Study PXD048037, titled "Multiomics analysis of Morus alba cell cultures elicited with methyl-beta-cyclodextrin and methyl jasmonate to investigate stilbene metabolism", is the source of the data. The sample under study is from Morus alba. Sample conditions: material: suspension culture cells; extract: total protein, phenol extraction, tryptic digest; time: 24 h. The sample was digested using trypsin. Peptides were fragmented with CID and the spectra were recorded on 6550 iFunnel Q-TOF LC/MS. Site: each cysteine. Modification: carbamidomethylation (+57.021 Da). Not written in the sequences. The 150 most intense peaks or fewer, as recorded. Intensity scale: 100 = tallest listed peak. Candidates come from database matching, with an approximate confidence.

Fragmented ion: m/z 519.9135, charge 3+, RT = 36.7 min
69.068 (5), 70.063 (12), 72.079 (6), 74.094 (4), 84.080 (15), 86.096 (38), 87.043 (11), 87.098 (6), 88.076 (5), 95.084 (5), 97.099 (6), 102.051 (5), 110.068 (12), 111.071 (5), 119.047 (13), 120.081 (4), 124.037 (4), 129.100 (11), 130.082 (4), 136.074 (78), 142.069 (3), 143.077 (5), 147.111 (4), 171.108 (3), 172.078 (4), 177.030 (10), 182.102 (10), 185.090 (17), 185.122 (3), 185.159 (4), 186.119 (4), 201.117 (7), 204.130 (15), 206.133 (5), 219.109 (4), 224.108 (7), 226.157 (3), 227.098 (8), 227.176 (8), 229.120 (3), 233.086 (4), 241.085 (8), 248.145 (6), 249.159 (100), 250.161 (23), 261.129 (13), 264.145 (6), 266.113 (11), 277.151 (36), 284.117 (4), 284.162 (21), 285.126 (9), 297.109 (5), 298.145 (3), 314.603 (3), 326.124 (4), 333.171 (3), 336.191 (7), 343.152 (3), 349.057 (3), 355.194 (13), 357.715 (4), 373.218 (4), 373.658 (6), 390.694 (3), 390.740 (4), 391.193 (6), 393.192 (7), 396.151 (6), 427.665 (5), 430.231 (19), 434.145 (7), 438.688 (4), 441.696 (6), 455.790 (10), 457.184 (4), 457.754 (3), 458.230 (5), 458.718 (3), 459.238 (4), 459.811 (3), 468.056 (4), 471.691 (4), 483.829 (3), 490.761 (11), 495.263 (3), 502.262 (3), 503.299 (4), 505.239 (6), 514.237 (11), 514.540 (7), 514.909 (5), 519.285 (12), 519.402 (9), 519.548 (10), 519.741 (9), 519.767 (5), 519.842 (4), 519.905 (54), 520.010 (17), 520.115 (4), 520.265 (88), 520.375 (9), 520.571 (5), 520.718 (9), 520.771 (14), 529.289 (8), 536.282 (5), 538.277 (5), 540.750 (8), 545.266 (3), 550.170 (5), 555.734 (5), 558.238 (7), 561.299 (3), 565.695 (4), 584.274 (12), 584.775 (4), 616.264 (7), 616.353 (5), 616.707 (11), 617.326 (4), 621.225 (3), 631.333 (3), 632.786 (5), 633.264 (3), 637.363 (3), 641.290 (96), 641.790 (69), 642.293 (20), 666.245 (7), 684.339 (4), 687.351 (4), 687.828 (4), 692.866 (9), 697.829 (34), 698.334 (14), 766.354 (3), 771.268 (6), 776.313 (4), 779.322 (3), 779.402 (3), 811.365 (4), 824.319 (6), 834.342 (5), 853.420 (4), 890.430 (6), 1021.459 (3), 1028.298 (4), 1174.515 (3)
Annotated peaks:
mz,ion
70.063,immonium P
72.079,immonium V
84.080,immonium K-NH3
86.096,immonium L/I
87.098,immonium L/I isotope
110.068,immonium H
129.100,y1-H2O
136.074,immonium Y
147.111,y1
204.130,y2
249.159,a2
250.161,a2 isotope
277.151,b2
333.171,y3
430.231,y4
458.718,y8^2+
471.691,b7^2+
514.237,p-NH3^3+
519.905,p^3+
529.289,y5
555.734,b9-H2O^2+
632.786,y11-NH3^2+
641.290,y11^2+
641.790,y11^2+ isotope
642.293,y11^2+ 2nd isotope
697.829,y12^2+
698.334,y12^2+ isotope
779.322,b6
779.402,y7
Best candidate: YIDSYHYSVPEGK (prob. 90%)
Modifications: none | Calculated monoisotopic mass: 1556.7147 Da | Error: +2.5 ppm | Explained intensity: 47% | From protein: DUF642 domain-containing protein (L484_021680, W9S6P4) | Location: 227-239 | Precursor neutral mass: 1556.719 Da | Residues whose order the peaks leave open: D3-Y5